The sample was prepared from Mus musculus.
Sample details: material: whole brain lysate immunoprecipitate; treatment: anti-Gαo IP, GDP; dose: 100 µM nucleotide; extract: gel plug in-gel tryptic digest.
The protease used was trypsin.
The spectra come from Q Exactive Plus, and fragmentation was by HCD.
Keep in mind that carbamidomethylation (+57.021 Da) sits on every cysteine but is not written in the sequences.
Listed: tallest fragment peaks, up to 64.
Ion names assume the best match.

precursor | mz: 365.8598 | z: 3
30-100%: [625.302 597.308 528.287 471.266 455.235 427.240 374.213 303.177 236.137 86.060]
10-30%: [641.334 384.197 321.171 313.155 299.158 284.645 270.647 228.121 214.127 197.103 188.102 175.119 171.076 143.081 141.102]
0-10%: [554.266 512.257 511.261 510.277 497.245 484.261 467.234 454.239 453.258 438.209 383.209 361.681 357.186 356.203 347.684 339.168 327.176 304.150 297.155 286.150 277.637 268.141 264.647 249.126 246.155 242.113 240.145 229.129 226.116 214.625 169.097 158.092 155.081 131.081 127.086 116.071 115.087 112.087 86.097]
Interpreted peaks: immonium R-NH3 (112.087), internal AA-CO (115.087), internal GP-CO (127.086), internal PA-CO (141.102), internal AA (143.081), internal GP (155.081), y1-NH3 (158.092), internal PA (169.097), y1 (175.119), internal GPA (226.116), y4^2 (236.137), y5^2 (264.647), b6^2 (284.645), y2-NH3 (286.150), internal PAQ (297.155), y2 (303.177), b7-H2O^2 (304.150), b7^2 (313.155), y3-H2O (356.203), y3-NH3 (357.186), b8^2 (361.681), y3 (374.213), y4-H2O (453.258), y4-NH3 (454.239), y4 (471.266), b5 (511.261), y5 (528.287), a7 (597.308), b7 (625.302)
Putative peptide: RPDAAGGPAQR
Match confidence: favoured, 75%
Also possible: none found